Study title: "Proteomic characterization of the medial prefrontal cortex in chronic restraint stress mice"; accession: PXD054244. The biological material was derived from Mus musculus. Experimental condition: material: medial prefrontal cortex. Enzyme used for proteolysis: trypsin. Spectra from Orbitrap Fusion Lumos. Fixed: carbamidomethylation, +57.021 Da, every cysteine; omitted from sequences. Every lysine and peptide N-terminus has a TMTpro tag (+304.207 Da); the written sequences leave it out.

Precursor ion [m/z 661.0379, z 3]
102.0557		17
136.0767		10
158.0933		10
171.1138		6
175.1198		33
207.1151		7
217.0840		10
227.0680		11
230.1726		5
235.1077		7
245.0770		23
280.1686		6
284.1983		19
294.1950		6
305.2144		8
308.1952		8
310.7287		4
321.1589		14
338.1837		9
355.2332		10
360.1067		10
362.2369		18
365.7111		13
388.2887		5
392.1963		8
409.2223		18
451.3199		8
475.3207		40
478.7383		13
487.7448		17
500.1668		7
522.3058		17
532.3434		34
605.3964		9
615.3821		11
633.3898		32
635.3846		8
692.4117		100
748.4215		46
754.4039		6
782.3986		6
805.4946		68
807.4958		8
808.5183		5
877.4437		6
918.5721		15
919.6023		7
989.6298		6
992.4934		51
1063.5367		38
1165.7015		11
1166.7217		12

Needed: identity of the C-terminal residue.
R, that is, arginine.

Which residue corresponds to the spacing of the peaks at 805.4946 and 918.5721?
Peak-to-peak difference 113.0775; matches leucine or isoleucine (L/I), residue mass 113.0841.

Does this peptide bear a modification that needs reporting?
None.

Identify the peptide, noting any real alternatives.
* GLGTDEDAIIGILAYR | very strong

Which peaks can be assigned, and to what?
y1 (175.1198); y2 (338.1837); y3 (409.2223); y4 (522.3058); y5 (635.3846); y6 (692.4117); y7 (805.4946); y8 (918.5721); y9 (989.6298); b1 (362.2369); b2 (475.3207); b3 (532.3434); b4 (633.3898); b5 (748.4215); b7 (992.4934); b8 (1063.5367); y1-NH3 (158.0933); y2-NH3 (321.1589); y3-NH3 (392.1963); b4-H2O (615.3821); a4 (605.3964); internal LG (171.1138); internal AY-CO (207.1151); internal TD (217.0840); internal DE-H2O (227.0680); internal AY (235.1077); internal DE (245.0770); internal IIG (284.1983); internal AIIG (355.2332); internal DED (360.1067); Imm-E (102.0557); Imm-Y (136.0767); cleaved tag (305.2144)

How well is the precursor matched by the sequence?
Expected m/z 661.0357; deviation +3.3 ppm.